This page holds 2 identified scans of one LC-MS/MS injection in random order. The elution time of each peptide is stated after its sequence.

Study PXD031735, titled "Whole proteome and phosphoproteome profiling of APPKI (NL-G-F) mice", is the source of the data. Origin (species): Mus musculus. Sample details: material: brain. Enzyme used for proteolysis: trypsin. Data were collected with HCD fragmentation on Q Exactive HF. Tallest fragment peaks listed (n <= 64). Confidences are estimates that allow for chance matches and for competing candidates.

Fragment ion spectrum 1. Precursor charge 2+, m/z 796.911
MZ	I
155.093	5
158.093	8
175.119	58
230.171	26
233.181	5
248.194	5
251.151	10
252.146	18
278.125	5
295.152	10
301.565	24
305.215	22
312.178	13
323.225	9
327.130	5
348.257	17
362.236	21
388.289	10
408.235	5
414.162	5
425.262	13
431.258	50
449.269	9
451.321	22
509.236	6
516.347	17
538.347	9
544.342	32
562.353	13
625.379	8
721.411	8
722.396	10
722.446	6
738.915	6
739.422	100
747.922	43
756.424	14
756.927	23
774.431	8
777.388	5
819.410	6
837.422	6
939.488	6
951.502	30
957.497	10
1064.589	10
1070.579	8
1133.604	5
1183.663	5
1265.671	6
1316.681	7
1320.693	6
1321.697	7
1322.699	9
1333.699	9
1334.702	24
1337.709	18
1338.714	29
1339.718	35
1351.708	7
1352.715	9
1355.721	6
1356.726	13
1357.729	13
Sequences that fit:
* [TMTpro]-GS[Phospho]LPDNSILHR, probability 0.99
Annotation: 158.093: y1-NH3, 175.119: y1, 251.151: int LH, 295.152: y2-NH3, 305.215: cleaved tag, 312.178: y2, 327.130: int PDN, 362.236: b1, 408.235: y3-NH3, 414.162: int PDNS, 425.262: y3, 431.258: b2-H3PO4, 538.347: y4, 544.342: b3-H3PO4, 625.379: y5, 721.411: y6-H2O, 722.396: y6-NH3, 739.422: y6, 747.922: precursor-H3PO4²⁺, 756.424: b5-H3PO4, 837.422: y7-NH3, 951.502: y8, 957.497: b7-H3PO4, 1064.589: y9, 1070.579: b8-H3PO4, 1133.604: y10-H3PO4, 1183.663: b9-H3PO4
Eluted at 56.9 min

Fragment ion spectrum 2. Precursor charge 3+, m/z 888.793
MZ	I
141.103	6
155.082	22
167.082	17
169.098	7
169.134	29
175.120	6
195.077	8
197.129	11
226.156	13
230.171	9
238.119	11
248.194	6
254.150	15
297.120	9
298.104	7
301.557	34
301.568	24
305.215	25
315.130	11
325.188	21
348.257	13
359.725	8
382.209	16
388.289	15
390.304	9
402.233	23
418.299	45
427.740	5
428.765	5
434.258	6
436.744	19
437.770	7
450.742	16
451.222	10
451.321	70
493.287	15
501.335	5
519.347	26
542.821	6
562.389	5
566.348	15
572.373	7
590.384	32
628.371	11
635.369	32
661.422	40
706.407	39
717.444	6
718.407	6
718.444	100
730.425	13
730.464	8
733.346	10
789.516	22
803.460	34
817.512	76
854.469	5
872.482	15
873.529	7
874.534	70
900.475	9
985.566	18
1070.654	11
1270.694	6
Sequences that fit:
* [TMTpro]-LTAAGVGPVQGEVLS[Phospho]PAS[Phospho]DK[TMTpro], probability 0.99
Annotation: 141.103: int PA-CO, 155.082: int GP, 169.098: int PA, 169.134: int PV-CO, 197.129: int PV, 254.150: int VGP, 297.120: int QGE-H2O, 305.215: cleaved tag, 315.130: int QGE, 325.188: int PVQ, 382.209: int GPVQ, 390.304: a1, 402.233: y5-H3PO4²⁺, 418.299: b1, 451.222: y5²⁺, 451.321: y1, 501.335: b2-H2O, 519.347: b2, 562.389: a3, 566.348: y2, 572.373: b3-H2O, 590.384: b3, 635.369: y3-H3PO4, 661.422: b4, 706.407: y4-H3PO4, 718.444: b5, 733.346: y3, 789.516: a6, 803.460: y5-H3PO4, 817.512: b6, 874.534: b7, 1070.654: b9
Eluted at 114.8 min